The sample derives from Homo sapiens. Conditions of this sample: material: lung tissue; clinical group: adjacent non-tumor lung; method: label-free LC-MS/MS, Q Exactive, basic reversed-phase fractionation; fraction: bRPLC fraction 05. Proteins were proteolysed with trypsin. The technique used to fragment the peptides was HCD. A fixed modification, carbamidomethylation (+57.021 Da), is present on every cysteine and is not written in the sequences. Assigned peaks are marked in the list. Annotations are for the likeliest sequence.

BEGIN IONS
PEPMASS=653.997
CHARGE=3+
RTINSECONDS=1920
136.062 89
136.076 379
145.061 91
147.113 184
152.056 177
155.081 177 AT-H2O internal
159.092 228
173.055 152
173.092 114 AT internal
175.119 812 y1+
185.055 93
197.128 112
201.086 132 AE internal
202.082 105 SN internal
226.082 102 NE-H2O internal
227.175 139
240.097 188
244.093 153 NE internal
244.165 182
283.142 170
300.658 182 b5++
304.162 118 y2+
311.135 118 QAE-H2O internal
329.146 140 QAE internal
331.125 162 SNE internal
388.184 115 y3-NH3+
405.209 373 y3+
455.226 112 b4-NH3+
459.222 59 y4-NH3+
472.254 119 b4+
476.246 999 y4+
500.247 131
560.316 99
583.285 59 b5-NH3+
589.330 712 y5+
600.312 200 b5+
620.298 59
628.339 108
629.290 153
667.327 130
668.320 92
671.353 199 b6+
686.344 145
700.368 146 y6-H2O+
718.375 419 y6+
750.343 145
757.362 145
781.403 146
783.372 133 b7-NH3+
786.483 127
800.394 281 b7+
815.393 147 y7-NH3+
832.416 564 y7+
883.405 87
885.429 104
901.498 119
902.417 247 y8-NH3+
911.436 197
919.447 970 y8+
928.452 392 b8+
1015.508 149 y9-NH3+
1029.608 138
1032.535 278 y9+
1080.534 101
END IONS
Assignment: [Carbamyl]-KATQQAEQLSNELATER, 0.99
Modifications: carbamylation on the N-terminus
Formula: C79H134N26O32
Bond coverage: 13 of 16
Protein: Myosin-11 (MYH11, P35749)
Protein positions: 1761-1777
Organism: Homo sapiens
Stretches of unproven order: K1-Q4